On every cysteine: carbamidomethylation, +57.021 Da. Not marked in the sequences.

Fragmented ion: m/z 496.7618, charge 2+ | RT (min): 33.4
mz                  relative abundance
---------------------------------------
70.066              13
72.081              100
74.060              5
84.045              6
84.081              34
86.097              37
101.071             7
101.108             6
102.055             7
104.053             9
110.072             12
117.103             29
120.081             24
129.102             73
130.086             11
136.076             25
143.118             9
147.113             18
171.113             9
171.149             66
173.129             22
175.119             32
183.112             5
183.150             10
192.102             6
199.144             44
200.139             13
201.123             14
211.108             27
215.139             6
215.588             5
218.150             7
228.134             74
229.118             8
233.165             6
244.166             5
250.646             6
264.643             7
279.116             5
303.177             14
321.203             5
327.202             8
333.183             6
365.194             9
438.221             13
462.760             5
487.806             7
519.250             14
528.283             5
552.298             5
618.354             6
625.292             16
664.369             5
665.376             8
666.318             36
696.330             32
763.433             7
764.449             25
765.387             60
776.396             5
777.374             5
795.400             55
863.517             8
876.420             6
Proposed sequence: VQVFSEQR
ID confidence: confident, 99%
Next best: none
Modifications: none | Elemental formula: C43H69N13O14 | Error: +0.4 ppm | Intensity explained: 38% | Order not shown by the fragments: V1-Q2, S5-E6
Explained peaks:
V immonium	72.081
E-H2O immonium	84.045
Q immonium	101.071
E immonium	102.055
F immonium	120.081
y1	175.119
a2	200.139
b2-NH3	211.108
b2	228.134
y2	303.177
b3	327.202
y7-H2O^2+	438.221
y4	519.250
y5	666.318
y6	765.387
y7-NH3	876.420

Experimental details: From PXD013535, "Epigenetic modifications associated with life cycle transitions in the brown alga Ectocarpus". Biological source: Ectocarpus siliculosus. Experimental condition: strain: Ec32; material: histones from isolated nuclei; extract: acid-extracted histones, SDS-PAGE gel band, protease digest. The protein sample was treated with trypsin for digestion. The measurements used Q Exactive HF-X as the mass spectrometer and HCD for fragmentation.